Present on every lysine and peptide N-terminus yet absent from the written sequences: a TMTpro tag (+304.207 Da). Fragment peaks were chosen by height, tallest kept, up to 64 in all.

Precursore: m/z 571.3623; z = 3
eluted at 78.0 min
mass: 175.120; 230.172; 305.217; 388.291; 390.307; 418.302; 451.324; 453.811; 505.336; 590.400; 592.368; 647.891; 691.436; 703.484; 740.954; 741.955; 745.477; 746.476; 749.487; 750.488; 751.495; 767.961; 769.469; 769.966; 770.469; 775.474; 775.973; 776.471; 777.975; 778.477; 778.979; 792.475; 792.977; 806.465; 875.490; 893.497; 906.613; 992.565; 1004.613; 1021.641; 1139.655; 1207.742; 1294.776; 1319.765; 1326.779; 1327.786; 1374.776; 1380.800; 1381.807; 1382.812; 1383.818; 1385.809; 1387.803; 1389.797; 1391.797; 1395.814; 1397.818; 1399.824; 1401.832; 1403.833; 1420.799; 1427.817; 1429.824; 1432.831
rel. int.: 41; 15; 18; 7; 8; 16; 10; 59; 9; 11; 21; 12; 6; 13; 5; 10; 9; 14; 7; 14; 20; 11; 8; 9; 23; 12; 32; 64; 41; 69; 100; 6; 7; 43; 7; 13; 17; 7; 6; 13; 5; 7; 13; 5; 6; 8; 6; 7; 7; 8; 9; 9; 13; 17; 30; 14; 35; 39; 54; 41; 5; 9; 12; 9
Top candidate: LSSVDSVLKR (0.99)
Modified residues: only the fixed ones | Error: +9.4 ppm | Share of listed intensity explained: 29% | Bond coverage: 8 of 9 | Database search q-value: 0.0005 | Protein match: Nck-associated protein 1 (Nckap1, P28660) | Species: Mus musculus | Order taken from the database: L8-K9
Peak labels: {"y(5)++": 453.811, "b(5)": 806.465, "y(1)": 175.120, "b(3)": 592.368, "cleaved tag": 305.217, "y(5)": 906.613, "b(1)": 418.302, "y(9)": 1294.776, "b(6)": 893.497, "y(6)": 1021.641, "y(3)-NH3": 703.484, "y(9)++": 647.891, "y(2)-NH3": 590.400, "b(2)": 505.336, "a(1)": 390.307, "y(8)": 1207.742, "b(7)": 992.565, "b(6)-H2O": 875.490, "y(6)-NH3": 1004.613, "b(4)": 691.436}

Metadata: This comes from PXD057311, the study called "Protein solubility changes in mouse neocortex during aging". Organism(s): Mus musculus. The study examines how protein solubility changes in mouse neocortex during aging, profiling the insoluble proteome (insolubilome) as a readout of proteostasis. Neocortex tissue fractions from mice of different ages were labelled with 18-plex TMT, pooled and fractionated, so every run contains all conditions. The sample: run type: fraction series; material: neocortex; fraction: basic pH fraction 20. Enzymatic digestion was performed using trypsin. MS2 spectra: HCD, acquired on Orbitrap Exploris 480.